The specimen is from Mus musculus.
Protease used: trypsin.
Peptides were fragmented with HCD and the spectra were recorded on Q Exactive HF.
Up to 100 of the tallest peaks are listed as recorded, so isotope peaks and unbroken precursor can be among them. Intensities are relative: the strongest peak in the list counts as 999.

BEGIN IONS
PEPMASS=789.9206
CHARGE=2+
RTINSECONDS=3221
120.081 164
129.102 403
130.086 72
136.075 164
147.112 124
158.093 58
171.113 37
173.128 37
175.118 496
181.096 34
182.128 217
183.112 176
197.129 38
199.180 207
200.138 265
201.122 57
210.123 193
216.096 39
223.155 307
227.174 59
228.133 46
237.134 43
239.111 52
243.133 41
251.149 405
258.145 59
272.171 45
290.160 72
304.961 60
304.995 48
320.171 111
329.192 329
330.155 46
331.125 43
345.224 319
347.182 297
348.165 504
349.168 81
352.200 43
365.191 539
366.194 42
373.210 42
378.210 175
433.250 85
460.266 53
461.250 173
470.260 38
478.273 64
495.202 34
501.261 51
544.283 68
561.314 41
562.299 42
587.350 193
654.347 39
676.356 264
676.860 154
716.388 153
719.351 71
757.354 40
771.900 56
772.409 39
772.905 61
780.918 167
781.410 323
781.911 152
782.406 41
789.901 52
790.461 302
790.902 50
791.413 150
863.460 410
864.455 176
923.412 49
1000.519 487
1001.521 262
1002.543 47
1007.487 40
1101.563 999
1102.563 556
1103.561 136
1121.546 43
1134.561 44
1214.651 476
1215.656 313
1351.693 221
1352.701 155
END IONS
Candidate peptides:
1. QVHLTHFELEGLR 99%
Mods: none
Elemental formula: C71H111N21O20
Share of listed intensity explained: 70%
Protein: Lysine-specific demethylase 2A (Kdm2a, P59997)
Position in protein: 450-462
Neutral mass: 1577.827 Da
Residues the ladder does not order: Q1-V2, L9-E10, G11-L12
Peak labels:
120.081 → immonium F
158.093 → y1-NH3
171.113 → internal GL
175.118 → y1
200.138 → a2
210.123 → b2-H2O
223.155 → internal HL-CO
228.133 → b2
237.134 → internal VH
239.111 → internal TH
243.133 → internal EL
251.149 → internal HL
345.224 → y3
347.182 → b3-H2O
348.165 → b3-NH3
349.168 → b3-NH3 iso1
365.191 → b3
366.194 → b3 iso1
460.266 → b4-H2O
461.250 → b4-NH3
478.273 → b4
544.283 → b9-H2O++
561.314 → b5-H2O
562.299 → b5-NH3
587.350 → y5
676.356 → y11++
676.860 → y11++ iso1
716.388 → b6
780.918 → precursor-H2O++
781.410 → precursor-NH3++
781.911 → precursor-NH3++ iso1
782.406 → precursor-NH3++ iso2
863.460 → b7
1000.519 → y8
1001.521 → y8 iso1
1101.563 → y9
1102.563 → y9 iso1
1103.561 → y9 iso2
1214.651 → y10
1215.656 → y10 iso1
1351.693 → y11
1352.701 → y11 iso1